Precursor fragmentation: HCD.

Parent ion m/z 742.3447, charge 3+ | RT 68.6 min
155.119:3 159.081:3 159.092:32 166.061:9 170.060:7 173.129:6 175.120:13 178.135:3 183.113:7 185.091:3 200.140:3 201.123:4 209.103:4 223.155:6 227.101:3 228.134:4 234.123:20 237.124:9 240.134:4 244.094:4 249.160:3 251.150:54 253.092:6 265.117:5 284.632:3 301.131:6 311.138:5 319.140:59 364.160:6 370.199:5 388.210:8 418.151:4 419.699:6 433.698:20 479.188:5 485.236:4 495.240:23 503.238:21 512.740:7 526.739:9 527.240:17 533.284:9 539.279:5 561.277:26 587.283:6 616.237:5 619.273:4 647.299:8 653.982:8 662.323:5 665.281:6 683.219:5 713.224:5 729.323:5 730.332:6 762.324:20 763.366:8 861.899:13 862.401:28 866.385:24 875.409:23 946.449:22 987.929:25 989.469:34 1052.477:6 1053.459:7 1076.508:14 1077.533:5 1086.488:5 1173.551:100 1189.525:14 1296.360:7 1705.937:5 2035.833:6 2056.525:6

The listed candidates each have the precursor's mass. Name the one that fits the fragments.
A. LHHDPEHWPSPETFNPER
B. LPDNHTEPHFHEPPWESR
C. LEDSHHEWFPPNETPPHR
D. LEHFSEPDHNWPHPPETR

A = LHHDPEHWPSPETFNPER.

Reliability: 99%
Fragment assignments:
175.120  y1+
662.323  y5+
763.366  y6+
989.469  y8+
495.240  y8++
1076.508  y9+
1173.551  y10+
587.283  y10++
861.899  y14++
987.929  y16++
251.150  b2+
388.210  b3+
503.238  b4+
729.323  b6+
866.385  b7+
433.698  b7++
1052.477  b8+
526.739  b8++
370.199  b3-H2O+
223.155  a2+
185.091  internal-PS
227.101  internal-PE
253.092  internal-HD
364.160  internal-PEH
479.188  internal-HDPE
159.092  W immonium